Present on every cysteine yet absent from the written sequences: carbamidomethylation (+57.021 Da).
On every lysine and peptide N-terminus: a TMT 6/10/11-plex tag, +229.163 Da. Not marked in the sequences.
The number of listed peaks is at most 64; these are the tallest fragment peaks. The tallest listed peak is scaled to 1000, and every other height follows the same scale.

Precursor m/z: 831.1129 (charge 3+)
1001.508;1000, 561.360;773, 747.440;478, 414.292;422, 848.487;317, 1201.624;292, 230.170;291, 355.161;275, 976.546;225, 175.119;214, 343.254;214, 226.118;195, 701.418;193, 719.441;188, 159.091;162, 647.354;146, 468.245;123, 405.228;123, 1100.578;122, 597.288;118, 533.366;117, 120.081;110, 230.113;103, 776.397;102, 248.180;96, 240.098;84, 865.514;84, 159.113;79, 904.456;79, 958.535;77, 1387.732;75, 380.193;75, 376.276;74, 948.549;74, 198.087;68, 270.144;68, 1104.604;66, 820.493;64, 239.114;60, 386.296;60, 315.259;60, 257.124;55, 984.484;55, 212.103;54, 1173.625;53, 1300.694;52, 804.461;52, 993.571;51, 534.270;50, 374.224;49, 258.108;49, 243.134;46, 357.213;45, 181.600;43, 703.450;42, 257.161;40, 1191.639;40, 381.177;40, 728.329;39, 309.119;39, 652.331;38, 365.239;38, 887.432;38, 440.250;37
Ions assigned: y1 +R = 175.119, y3 +MV = 405.228, y4 +E = 534.270, y5 +L = 647.354, y6 +E = 776.397, y7 +Q = 904.456, y8 +P = 1001.508, y9 +V = 1100.578, y10 +T = 1201.624, y11 +V = 1300.694, y12 +S = 1387.732, b1 +L = 343.254, b2 +A = 414.292, b3 +F = 561.360, b4 +W = 747.440, b5 +T = 848.487, b6 +Q = 976.546, b7 +Q = 1104.604, b8 +S = 1191.639, y2-NH3 = 257.161, y6-NH3^2 = 380.193, y7-NH3 = 887.432, y8-NH3 = 984.484, b6-H2O = 958.535, b8-H2O = 1173.625, a1 = 315.259, a2 = 386.296, a3 = 533.366, a4 = 719.441, a5 = 820.493, a6 = 948.549, internal-TQ-H2O = 212.103, internal-PQ = 226.118, internal-TQ = 230.113, internal-QE-H2O = 240.098, internal-EL = 243.134, internal-QQ = 257.124, internal-QE = 258.108, internal-PQE = 355.161, internal-PQEL = 468.245, internal-PQELE = 597.288, internal-PQELEM = 728.329, immonium F = 120.081, immonium W = 159.091, whole tag = 230.170
Sequence: LAFWTQQSVTVPQELEMVR
Conf.: 99%
Could also be: none in contention
Mods: only the fixed ones | Explained intensity: 86% | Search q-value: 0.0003 | Observed mass: 2490.317 Da | Stretches of unproven order: M17-V18

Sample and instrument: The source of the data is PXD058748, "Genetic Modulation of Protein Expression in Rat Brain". In terms of species, the sample is from Rattus norvegicus. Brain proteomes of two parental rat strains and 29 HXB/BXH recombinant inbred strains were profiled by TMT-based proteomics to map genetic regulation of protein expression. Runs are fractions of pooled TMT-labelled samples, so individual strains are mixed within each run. Experimental condition: material: whole brain. Digest: trypsin. Acquired on Orbitrap Fusion with HCD.